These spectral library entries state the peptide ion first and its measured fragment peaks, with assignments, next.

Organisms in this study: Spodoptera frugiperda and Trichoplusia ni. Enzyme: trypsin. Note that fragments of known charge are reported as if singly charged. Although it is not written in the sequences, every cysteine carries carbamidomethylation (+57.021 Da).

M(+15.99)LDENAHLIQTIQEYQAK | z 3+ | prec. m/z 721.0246
129.103 85 y1-H2O
136.076 168 Y immonium
141.103 79
147.113 121 y1
169.134 454
178.209 67
197.129 60 b2-CH4SO
218.150 218 y2
230.114 74 internal-QT
233.132 999 a2
242.150 95 internal-IQ
251.151 67 internal-HL
258.109 152 internal-QE
261.127 273 b2
292.129 105 internal-YQ
312.155 67 b3-CH4SO
325.188 72
328.199 99 y3-H2O
329.183 107 y3-NH3
346.210 166 y3
376.155 104 b3
400.177 90
421.169 118 internal-QEY
509.274 390 y4
539.224 84
567.216 151
626.280 128 b6-CH4SO
638.316 347 y5
652.303 80
680.301 356
690.275 226 b6
735.346 202
748.363 98 y6-H2O
749.351 414 y6-NH3
763.338 572 b7-CH4SO
763.351 126
766.374 866 y6
793.387 206
827.336 448 b7
848.393 78
876.424 320 b8-CH4SO
879.458 331 y7
921.447 86
940.419 317 b8
944.450 64
980.504 713 y8
989.507 199 b9-CH4SO
1004.481 177
1053.508 282 b9
1091.539 444 y9-NH3
1108.564 732 y9
1117.570 136 b10-CH4SO
1118.555 67
1181.566 114 b10
1200.607 168
1221.648 731 y10
1264.604 214 b11-H2O
1334.728 342 y11
1471.791 175 y12
1883.916 180 y16-NH3
1900.941 621 y16
2014.032 242 y17
2025.009 144
2097.067 151
Reliability: confident, 99%

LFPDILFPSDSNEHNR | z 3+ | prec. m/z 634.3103
120.081 122 F immonium
136.076 44
175.120 23 y1
178.236 59
185.093 35 internal-PS
194.695 16
213.087 200 internal-PD
222.095 19
229.118 26 internal-DI
233.166 181 a2
261.159 72 b2
265.116 22
267.116 80
268.167 35
293.113 81
326.171 220 internal-PDI
336.296 17
340.151 34
342.206 32
358.161 84
378.671 24 y6^2
392.181 34
439.258 25
521.225 75
547.594 22 y14^3
558.335 36
586.319 27 b5
601.758 153 y10^2
602.268 29
625.278 37
756.331 32 y6
871.358 25 y7
958.398 39 y8
963.111 25
1038.412 33 y9-NH3
1055.453 999 y9
1202.514 115 y10
1264.682 23
1315.641 23
Reliability: confident, 99%